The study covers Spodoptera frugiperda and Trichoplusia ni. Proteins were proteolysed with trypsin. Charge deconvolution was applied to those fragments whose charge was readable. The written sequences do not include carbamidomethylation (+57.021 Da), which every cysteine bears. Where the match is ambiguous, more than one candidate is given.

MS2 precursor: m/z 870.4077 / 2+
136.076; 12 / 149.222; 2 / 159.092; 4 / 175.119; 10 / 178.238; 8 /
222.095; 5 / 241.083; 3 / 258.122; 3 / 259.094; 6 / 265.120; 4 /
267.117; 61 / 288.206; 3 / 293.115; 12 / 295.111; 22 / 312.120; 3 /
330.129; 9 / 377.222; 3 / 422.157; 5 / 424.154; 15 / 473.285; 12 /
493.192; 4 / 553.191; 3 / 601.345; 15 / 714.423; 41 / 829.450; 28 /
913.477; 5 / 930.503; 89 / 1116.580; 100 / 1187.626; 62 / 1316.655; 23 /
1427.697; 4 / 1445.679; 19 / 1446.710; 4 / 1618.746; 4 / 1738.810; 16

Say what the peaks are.
1116.580 (y9) | 930.503 (y8) | 1187.626 (y10) | 267.117 (a2) | 714.423 (y6) | 829.450 (y7) | 1316.655 (y11) | 295.111 (b2) | 1445.679 (y12) | 601.345 (y5) | 424.154 (b3) | 473.285 (y4) | 136.076 (immonium Y) | 293.115 (internal-YE) | 175.119 (y1) | 330.129 (internal-EEA) | 259.094 (internal-EE) | 422.157 (internal-YEE) | 913.477 (y8-NH3) | 159.092 (immonium W) | 493.192 (internal-YEEA) | 265.120 (internal-YE-CO) | 1427.697 (y12-H2O) | 553.191 (b4) | 312.120 (internal-EEA-H2O) | 258.122 (internal-AW) | 288.206 (y2) | 241.083 (internal-EE-H2O)

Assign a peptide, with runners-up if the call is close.
MYEEAWTDIQNALR [high]

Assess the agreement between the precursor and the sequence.
Error in ppm: +1.4 (calculated m/z 870.4065).

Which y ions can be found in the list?
y1, y2, y4, y5, y6, y7, y8, y9, y10, y11 and y12.

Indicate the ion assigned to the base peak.
m/z 1116.580 is identified as y9, representing the last 9 residues (WTDIQNALR), charge 1+.